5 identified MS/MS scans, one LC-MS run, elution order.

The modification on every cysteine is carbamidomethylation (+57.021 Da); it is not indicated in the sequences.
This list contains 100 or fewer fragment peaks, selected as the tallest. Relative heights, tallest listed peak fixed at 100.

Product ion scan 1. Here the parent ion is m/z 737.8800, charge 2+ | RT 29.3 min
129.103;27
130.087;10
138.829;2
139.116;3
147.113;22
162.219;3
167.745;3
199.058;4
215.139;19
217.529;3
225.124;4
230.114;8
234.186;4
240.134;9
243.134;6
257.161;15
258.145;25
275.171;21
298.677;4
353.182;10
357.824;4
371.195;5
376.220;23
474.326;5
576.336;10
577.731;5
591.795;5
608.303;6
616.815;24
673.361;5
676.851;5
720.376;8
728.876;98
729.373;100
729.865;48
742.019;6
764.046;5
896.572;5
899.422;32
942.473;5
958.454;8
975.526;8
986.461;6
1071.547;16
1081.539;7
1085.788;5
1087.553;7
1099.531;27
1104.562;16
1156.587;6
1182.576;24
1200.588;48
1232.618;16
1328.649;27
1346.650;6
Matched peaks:
* 147.113 = y1+ +K
* 275.171 = y2+ +Q
* 376.220 = y3+ +T
* 576.336 = y5+ +SL
* 975.526 = y8+ +QRD
* 1104.562 = y9+ +E
* 1232.618 = y10+ +Q
* 616.815 = y10++
* 673.361 = y11++ +L
* 243.134 = b2+ +EL
* 371.195 = b3+ +Q
* 899.422 = b7+
* 986.461 = b8+ +S
* 1099.531 = b9+ +L
* 1200.588 = b10+ +T
* 1328.649 = b11+ +Q
* 129.103 = y1-H2O+
* 130.087 = y1-NH3+
* 257.161 = y2-H2O+
* 258.145 = y2-NH3+
* 1087.553 = y9-NH3+
* 608.303 = y10-NH3++
* 225.124 = b2-H2O+
* 353.182 = b3-H2O+
* 1081.539 = b9-H2O+
* 1182.576 = b10-H2O+
* 591.795 = b10-H2O++
* 215.139 = a2+
* 958.454 = a8+
* 1071.547 = a9+
* 728.876 = precursor-H2O++
* 729.373 = precursor-NH3++
* 230.114 = TQ internal
Assignment: ELQEQRDSLTQK
Certainty: 0.99
Source protein: Homer protein homolog 1 (HOMER1, Q86YM7)

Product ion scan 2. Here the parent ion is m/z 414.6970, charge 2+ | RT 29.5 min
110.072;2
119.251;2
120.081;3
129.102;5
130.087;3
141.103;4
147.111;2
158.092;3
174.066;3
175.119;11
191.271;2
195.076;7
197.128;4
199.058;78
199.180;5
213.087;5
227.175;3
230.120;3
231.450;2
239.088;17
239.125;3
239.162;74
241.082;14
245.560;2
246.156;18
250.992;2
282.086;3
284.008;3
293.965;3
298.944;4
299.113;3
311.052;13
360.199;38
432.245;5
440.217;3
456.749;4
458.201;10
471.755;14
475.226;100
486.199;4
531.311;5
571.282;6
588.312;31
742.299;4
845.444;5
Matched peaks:
* 175.119 = y1+ +R
* 246.156 = y2+ +A
* 360.199 = y3+ +N
* 475.226 = y4+ +D
* 588.312 = y5+ +I
* 241.082 = b2+ +[Gln->pyro-Glu]-QE
* 158.092 = y1-NH3+
* 458.201 = y4-NH3+
* 571.282 = y5-NH3+
* 213.087 = a2+
Assignment: [Gln->pyro-Glu]-QEIDNAR
Certainty: 0.99
Source protein: Homer protein homolog 1 (HOMER1, Q86YM7)

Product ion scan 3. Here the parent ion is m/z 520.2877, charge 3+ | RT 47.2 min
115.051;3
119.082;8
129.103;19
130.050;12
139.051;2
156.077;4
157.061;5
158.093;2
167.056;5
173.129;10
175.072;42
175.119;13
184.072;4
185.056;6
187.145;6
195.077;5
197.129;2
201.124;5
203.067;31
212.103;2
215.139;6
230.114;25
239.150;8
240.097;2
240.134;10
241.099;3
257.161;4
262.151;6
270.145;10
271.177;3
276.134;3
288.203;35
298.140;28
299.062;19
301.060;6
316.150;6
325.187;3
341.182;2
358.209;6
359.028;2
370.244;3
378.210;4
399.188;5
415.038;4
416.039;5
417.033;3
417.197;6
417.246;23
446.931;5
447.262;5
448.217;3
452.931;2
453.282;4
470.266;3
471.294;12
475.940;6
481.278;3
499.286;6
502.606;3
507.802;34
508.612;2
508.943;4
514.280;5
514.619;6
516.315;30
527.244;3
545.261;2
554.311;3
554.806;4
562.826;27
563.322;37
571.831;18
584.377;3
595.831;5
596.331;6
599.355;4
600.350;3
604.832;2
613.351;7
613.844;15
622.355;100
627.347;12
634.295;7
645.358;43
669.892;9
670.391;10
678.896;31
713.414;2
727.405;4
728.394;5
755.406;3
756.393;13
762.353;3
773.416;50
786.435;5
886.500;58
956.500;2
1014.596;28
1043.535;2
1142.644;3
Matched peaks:
* 175.119 = y1+ +R
* 288.203 = y2+ +I
* 417.246 = y3+ +E
* 516.315 = y4+ +V
* 645.358 = y5+ +E
* 773.416 = y6+ +Q
* 886.500 = y7+ +L
* 1014.596 = y8+ +K
* 507.802 = y8++
* 1142.644 = y9+ +Q
* 571.831 = y9++
* 622.355 = y10++ +T
* 678.896 = y11++ +L
* 452.931 = y11+++
* 203.067 = b2+ +DS
* 316.150 = b3+ +L
* 417.197 = b4+ +T
* 545.261 = b5+ +Q
* 786.435 = b7+ +KL
* 1043.535 = b9+ +QE
* 158.093 = y1-NH3+
* 271.177 = y2-NH3+
* 499.286 = y4-NH3+
* 627.347 = y5-H2O+
* 755.406 = y6-H2O+
* 756.393 = y6-NH3+
* 378.210 = y6-H2O++
* 562.826 = y9-H2O++
* 563.322 = y9-NH3++
* 613.351 = y10-H2O++
* 613.844 = y10-NH3++
* 669.892 = y11-H2O++
* 713.414 = y12-H2O++
* 185.056 = b2-H2O+
* 298.140 = b3-H2O+
* 399.188 = b4-H2O+
* 527.244 = b5-H2O+
* 175.072 = a2+
* 514.280 = precursor-H2O+++
* 173.129 = SL-CO internal
* 187.145 = LT-CO internal
* 197.129 = LT-H2O internal
* 201.124 = SL internal
* 212.103 = TQ-H2O internal
* 215.139 = LT internal
* 230.114 = TQ internal
* 257.161 = QK internal
* 358.209 = TQK internal
* 370.244 = QKL internal
* 471.294 = LTQK internal
* 514.619 = precursor-H2O+++ 13C
* 670.391 = y11-H2O++ 13C
Assignment: DSLTQKLQEVEIR
Certainty: 0.99
Source protein: Homer protein homolog 1 (HOMER1, Q86YM7)

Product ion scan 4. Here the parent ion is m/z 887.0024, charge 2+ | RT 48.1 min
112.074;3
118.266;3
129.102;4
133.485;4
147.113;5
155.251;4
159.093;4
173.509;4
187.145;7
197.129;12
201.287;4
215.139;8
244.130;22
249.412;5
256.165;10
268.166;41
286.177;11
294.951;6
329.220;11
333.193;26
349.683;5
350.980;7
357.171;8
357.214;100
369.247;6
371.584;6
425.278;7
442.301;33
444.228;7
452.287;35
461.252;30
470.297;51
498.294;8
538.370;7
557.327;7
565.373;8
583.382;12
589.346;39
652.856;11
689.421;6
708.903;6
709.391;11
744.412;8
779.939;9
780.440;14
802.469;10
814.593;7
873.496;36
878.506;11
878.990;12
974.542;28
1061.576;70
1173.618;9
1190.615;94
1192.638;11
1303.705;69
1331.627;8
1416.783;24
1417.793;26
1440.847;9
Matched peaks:
* 147.113 = y1+ +K
* 333.193 = y2+ +W
* 461.252 = y3+ +Q
* 589.346 = y4+ +K
* 873.496 = y7+ +ANV
* 974.542 = y8+ +T
* 1061.576 = y9+ +S
* 1190.615 = y10+ +E
* 1303.705 = y11+ +L
* 1416.783 = y12+ +L
* 708.903 = y12++
* 744.412 = y13++ +A
* 779.939 = y14++ +A
* 215.139 = b2+ +LT
* 286.177 = b3+ +A
* 357.214 = b4+ +A
* 470.297 = b5+ +L
* 583.382 = b6+ +L
* 129.102 = y1-H2O+
* 444.228 = y3-NH3+
* 197.129 = b2-H2O+
* 268.166 = b3-H2O+
* 452.287 = b5-H2O+
* 565.373 = b6-H2O+
* 187.145 = a2+
* 329.220 = a4+
* 442.301 = a5+
* 244.130 = TAA internal
* 256.165 = AAL internal
* 159.093 = imm W
* 780.440 = y14++ 13C
* 1417.793 = y12+ 13C
Assignment: LTAALLESTANVKQWK
Certainty: 0.99
Source protein: Homer protein homolog 1 (HOMER1, Q86YM7)

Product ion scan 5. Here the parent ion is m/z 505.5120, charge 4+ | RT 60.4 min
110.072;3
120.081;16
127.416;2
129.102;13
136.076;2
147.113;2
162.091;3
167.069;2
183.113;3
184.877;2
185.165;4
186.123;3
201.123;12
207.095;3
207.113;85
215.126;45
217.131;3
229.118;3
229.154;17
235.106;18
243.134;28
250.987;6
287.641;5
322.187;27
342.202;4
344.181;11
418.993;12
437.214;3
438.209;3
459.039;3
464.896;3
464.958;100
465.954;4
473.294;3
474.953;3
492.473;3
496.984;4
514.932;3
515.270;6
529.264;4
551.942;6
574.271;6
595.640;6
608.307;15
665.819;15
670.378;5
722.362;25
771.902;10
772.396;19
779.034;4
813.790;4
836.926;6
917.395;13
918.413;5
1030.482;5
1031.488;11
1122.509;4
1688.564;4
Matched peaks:
* 322.187 = y2+ +FR
* 437.214 = y3+ +D
* 574.271 = y4+ +H
* 287.641 = y4++
* 344.181 = y5++ +L
* 1030.482 = y8+ +IDD
* 608.307 = y10++ +GK
* 665.819 = y11++ +D
* 722.362 = y12++ +L
* 771.902 = y13++ +V
* 514.932 = y13+++
* 595.640 = y15+++ +LE
* 235.106 = b2+ +SF
* 207.113 = a2+
* 186.123 = GK internal
* 201.123 = EV-CO internal
* 229.118 = EV internal
* 243.134 = LE internal
* 342.202 = LEV internal
* 110.072 = imm H
* 120.081 = imm F
* 515.270 = y13+++ 13C
Assignment: SFLEVLDGKIDDLHDFR
Certainty: 0.99
Source protein: Homer protein homolog 2 (HOMER2, Q9NSB8)

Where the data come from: Material from Homo sapiens was analysed. Enzyme used for proteolysis: trypsin. Fragmentation: HCD.